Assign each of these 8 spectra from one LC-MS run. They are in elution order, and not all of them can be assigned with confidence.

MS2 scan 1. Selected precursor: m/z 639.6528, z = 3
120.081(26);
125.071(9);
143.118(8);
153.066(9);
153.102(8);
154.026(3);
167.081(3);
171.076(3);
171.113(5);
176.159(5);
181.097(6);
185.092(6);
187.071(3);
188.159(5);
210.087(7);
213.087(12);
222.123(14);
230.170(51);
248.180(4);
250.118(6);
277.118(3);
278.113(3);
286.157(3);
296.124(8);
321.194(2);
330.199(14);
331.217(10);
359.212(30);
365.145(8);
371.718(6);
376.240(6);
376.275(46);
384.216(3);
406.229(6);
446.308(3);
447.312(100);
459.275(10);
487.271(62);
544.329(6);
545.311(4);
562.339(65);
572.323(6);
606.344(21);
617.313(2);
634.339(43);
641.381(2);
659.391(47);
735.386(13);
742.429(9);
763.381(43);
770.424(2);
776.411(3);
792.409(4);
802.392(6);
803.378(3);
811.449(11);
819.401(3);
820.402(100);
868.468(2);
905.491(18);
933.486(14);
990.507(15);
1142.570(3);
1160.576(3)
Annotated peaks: 120.081 = Imm-F; 143.118 = int GL-28; 171.113 = int GL; 185.092 = int PD-28; 187.071 = int EG; 213.087 = int PD; 230.170 = tag ion; 277.118 = int FE; 321.194 = y4-18^2; 330.199 = y4^2; 331.217 = a1; 359.212 = b1; 371.718 = y5-98^2; 376.275 = y1; 447.312 = y2; 459.275 = a2; 487.271 = b2; 544.329 = y3-18; 545.311 = y3-17; 562.339 = y3; 606.344 = a3; 617.313 = b3-17; 634.339 = b3; 641.381 = y4-18; 659.391 = y4; 735.386 = a4; 742.429 = y5-98; 763.381 = b4; 792.409 = a5; 802.392 = b5-18; 803.378 = b5-17; 820.402 = b5; 905.491 = a6; 933.486 = b6; 990.507 = b7; 1160.576 = b9-98
Suggested sequence: (tmt)-EQFEGLGST(ph)PDAK(tmt) (confidence 95%)
Theoretical neutral mass: 1915.9334 Da | Intensity explained: 84%

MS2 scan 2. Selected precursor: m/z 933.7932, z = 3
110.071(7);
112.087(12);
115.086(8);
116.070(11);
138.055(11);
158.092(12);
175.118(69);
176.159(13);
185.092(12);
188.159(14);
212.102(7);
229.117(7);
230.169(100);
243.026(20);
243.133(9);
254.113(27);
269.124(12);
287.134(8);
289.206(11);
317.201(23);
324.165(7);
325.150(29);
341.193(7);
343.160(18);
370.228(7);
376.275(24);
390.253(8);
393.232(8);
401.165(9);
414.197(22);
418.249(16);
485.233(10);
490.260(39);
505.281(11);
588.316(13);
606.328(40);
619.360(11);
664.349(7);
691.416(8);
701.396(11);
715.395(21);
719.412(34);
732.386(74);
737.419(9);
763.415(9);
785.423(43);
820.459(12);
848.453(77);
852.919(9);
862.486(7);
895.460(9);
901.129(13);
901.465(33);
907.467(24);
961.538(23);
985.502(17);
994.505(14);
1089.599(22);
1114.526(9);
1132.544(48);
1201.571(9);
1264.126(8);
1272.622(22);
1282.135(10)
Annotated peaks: 112.087 = Imm-R-17; 158.092 = y1-17; 175.118 = y1; 185.092 = int PS; 229.117 = int DI; 230.169 = tag ion; 243.133 = int LE; 287.134 = y2-17; 289.206 = a1; 317.201 = b1; 341.193 = int PSR; 390.253 = a2; 401.165 = int PTSD; 418.249 = b2; 490.260 = y4; 505.281 = b3; 588.316 = b4-18; 606.328 = b4; 691.416 = a5; 701.396 = b5-18; 715.395 = b11^2; 719.412 = b5; 732.386 = y6; 785.423 = b13-98^2; 820.459 = a6; 848.453 = b6; 901.129 = precursor-98^3; 901.465 = precursor-98^3 M+1; 961.538 = b7; 985.502 = b17-98^2; 1089.599 = b8; 1114.526 = y10-18; 1132.544 = y10; 1201.571 = y11-98; 1264.126 = b22-98^2
Suggested sequence: (tmt)-STSTLEIQPSRAS(ph)PTSDIESVER (confidence 99%)
Theoretical neutral mass: 2798.3538 Da | Intensity explained: 69%

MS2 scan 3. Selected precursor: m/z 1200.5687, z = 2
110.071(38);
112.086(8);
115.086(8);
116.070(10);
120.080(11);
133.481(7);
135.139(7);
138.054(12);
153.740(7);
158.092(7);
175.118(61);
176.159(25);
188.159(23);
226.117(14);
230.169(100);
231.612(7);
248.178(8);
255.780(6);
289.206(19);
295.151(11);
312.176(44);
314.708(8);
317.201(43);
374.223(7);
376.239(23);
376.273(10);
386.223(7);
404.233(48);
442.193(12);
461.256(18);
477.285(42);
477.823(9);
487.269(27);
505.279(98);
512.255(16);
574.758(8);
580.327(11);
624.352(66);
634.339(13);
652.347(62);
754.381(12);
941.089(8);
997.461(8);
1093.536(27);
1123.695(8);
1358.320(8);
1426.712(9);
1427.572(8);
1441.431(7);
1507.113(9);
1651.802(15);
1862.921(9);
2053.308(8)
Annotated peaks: 110.071 = Imm-H; 112.086 = Imm-R-17; 120.080 = Imm-F; 158.092 = y1-17; 175.118 = y1; 226.117 = int PQ; 230.169 = tag ion; 289.206 = a1; 295.151 = y2-17; 312.176 = y2; 317.201 = b1; 376.239 = a2; 386.223 = b2-18; 404.233 = b2; 442.193 = int PQTD; 477.285 = a3; 487.269 = b3-18; 505.279 = b3; 512.255 = y4; 624.352 = a4; 634.339 = b4-18; 652.347 = b4; 754.381 = y6; 997.461 = y9-98; 1093.536 = b8
Suggested sequence: (tmt)-SSTFPQTDVLSSS(ph)LEAEHR (confidence 50%); alternatively (tmt)-SSTFPQTDVLS(ph)SSLEAEHR (confidence 25%); alternatively (tmt)-SSTFPQTDVLSS(ph)SLEAEHR (confidence 20%)
The peaks do not settle the modification site.

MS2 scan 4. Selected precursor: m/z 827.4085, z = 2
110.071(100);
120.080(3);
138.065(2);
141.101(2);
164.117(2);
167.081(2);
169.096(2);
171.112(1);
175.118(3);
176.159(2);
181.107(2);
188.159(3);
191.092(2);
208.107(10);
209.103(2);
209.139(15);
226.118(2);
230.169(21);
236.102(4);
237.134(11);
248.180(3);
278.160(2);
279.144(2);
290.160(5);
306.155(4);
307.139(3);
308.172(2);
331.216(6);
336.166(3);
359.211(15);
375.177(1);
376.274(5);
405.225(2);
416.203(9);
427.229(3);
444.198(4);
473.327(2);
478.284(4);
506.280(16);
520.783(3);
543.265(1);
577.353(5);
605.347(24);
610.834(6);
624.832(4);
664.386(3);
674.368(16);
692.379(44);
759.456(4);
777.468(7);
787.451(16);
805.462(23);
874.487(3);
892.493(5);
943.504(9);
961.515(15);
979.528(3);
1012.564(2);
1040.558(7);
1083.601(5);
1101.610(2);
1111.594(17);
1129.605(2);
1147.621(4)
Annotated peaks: 110.071 = Imm-H; 120.080 = Imm-F; 141.101 = int PA-28; 169.096 = int PA; 171.112 = int VA; 181.107 = int AH-28; 209.103 = int AH; 209.139 = int HV-28; 230.169 = tag ion; 237.134 = int HV; 306.155 = int PAH; 308.172 = int AHV; 331.216 = a1; 359.211 = b1; 405.225 = int PAHV; 427.229 = y4; 478.284 = a2; 506.280 = b2; 577.353 = a3; 605.347 = b3; 664.386 = a4; 674.368 = b4-18; 692.379 = b4; 777.468 = a5; 787.451 = b5-18; 805.462 = b5; 874.487 = b6-18; 892.493 = b6; 961.515 = b7-98; 1129.605 = b9-98
Suggested sequence: (tmt)-EFVSISS(ph)PAHVAT (confidence 85%); alternatively (tmt)-EFVSISSPAHVAT(ph) (confidence 10%)
The peaks do not settle the modification site.
Theoretical neutral mass: 1652.8014 Da | Intensity explained: 73%

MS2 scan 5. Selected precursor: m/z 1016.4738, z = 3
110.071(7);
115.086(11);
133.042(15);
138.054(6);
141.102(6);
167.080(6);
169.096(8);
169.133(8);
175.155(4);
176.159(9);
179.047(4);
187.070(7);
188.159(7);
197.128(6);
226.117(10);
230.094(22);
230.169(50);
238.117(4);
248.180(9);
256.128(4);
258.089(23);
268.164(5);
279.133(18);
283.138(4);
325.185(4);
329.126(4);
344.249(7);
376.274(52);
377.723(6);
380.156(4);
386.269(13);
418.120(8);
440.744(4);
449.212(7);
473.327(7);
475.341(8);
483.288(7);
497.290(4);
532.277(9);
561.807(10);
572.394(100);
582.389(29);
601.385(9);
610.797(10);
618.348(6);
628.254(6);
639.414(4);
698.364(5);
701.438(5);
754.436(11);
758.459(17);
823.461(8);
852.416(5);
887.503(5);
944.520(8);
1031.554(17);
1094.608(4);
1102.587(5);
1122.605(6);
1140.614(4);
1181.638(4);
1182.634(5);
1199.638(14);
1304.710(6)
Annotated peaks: 133.042 = Imm-C(cam); 141.102 = int PA-28; 169.096 = int PA; 169.133 = int PV-28; 187.070 = int GE; 197.128 = int PV; 230.094 = int C(cam)P-28; 230.169 = tag ion; 238.117 = int PAS-18; 256.128 = int PAS; 258.089 = int C(cam)P; 329.126 = int C(cam)PA; 376.274 = y1; 377.723 = b5-98^2; 386.269 = b1; 418.120 = int C(cam)PC(cam); 475.341 = y2; 572.394 = y3; 582.389 = b3-98; 610.797 = b9-98^2; 639.414 = b4-98; 701.438 = y4; 754.436 = b5-98; 758.459 = y5; 852.416 = b5; 887.503 = y6; 944.520 = y7; 1031.554 = y8; 1102.587 = y9; 1181.638 = y10-18; 1182.634 = y10-18 M+1; 1199.638 = y10
Suggested sequence: (tmt)-RLT(ph)GDS(ph)GIELC(cam)PC(cam)PASGEGEPVK(tmt) (confidence 99%)
Theoretical neutral mass: 3046.3948 Da | Intensity explained: 69%

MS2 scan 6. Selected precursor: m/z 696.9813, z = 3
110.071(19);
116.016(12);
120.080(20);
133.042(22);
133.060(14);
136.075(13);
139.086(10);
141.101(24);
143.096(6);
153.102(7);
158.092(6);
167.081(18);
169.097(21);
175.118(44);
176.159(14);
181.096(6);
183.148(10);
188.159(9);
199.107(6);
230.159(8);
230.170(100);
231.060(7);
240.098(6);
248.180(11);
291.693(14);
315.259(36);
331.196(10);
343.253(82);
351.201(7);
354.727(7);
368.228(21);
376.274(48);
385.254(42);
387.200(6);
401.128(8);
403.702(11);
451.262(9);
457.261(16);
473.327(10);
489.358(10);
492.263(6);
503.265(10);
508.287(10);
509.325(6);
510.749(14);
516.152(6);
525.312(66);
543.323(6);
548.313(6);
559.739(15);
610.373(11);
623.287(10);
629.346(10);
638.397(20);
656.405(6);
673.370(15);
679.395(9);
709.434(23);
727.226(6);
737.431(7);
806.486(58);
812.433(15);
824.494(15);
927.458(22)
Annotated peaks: 133.042 = Imm-C(cam); 141.101 = int PA-28; 158.092 = y1-17; 169.097 = int PA; 175.118 = y1; 230.170 = tag ion; 231.060 = int DD; 315.259 = a1; 343.253 = b1; 368.228 = y3-17; 385.254 = y3; 509.325 = b3-98; 525.312 = y5-98; 610.373 = b4-98; 623.287 = y5; 638.397 = y6-98; 709.434 = y7-98; 806.486 = y8-98; 812.433 = b6-98; 927.458 = b7-98
Suggested sequence: (tmt)-LPS(ph)TSDDC(cam)PAIGT(ph)PLR (confidence 45%); alternatively (tmt)-LPSTS(ph)DDC(cam)PAIGT(ph)PLR (confidence 30%); alternatively (tmt)-LPST(ph)SDDC(cam)PAIGT(ph)PLR (confidence 20%)
The peaks do not settle the modification site.

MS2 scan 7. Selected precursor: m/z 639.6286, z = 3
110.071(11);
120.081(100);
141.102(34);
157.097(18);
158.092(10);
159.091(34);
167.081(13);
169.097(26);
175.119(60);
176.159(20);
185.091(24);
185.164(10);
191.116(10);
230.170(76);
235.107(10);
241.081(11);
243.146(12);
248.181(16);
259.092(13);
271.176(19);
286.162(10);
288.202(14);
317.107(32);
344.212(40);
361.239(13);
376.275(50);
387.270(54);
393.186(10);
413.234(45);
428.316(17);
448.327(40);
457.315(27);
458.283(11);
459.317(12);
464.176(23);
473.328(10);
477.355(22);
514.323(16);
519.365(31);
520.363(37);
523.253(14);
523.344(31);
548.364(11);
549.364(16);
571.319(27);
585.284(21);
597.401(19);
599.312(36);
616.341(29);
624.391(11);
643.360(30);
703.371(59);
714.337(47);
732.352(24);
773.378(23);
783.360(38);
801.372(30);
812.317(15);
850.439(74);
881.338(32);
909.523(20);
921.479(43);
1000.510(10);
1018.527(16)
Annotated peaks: 120.081 = Imm-F; 141.102 = int PA-28; 157.097 = int SP-28; 158.092 = y1-17; 159.091 = Imm-W; 167.081 = int SP-18; 169.097 = int PA; 175.119 = y1; 185.091 = int SP; 230.170 = tag ion; 235.107 = int FS; 271.176 = y2-17; 288.202 = y2; 317.107 = int SND; 344.212 = b1; 387.270 = y3; 413.234 = b2-98; 464.176 = int FSND; 599.312 = b3-98; 616.341 = y5; 703.371 = y6; 714.337 = b4-98; 801.372 = b5-98; 812.317 = b4; 850.439 = y7; 881.338 = b5-18; 921.479 = y8; 1000.510 = y9-18; 1018.527 = y9
Suggested sequence: (tmt)-NS(ph)WDSPAFSNDVIR (confidence 98%)
Theoretical neutral mass: 1915.8668 Da | Intensity explained: 59%

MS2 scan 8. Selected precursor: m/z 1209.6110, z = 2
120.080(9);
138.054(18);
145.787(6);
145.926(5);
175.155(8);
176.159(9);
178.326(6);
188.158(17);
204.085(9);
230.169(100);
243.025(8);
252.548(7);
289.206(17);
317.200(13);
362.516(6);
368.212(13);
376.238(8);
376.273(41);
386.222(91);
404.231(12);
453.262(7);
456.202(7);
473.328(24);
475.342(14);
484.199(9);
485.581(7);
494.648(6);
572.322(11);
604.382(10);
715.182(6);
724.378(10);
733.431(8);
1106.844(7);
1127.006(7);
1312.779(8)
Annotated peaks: 120.080 = Imm-F; 230.169 = tag ion; 289.206 = a1; 317.200 = b1; 376.238 = a2; 376.273 = y1; 386.222 = b2-18; 404.231 = b2; 475.342 = y2; 572.322 = b4; 604.382 = y3; 724.378 = y10-18^2; 733.431 = y4
Suggested sequence: (tmt)-SSPAT(ph)SLFVELDEEEVK(tmt) (confidence 50%); alternatively (tmt)-SSPATS(ph)LFVELDEEEVK(tmt) (confidence 35%)
The peaks do not settle the modification site.

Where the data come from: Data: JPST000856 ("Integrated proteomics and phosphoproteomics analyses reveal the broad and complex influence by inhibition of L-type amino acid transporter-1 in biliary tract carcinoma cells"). The sample originates from Homo sapiens. Recorded for this sample: strain: KKU-100; material: biliary tract cancer cells; extract: IMAC phosphopeptide enrichment. Cleaved with trypsin. MS/MS acquired on Q Exactive.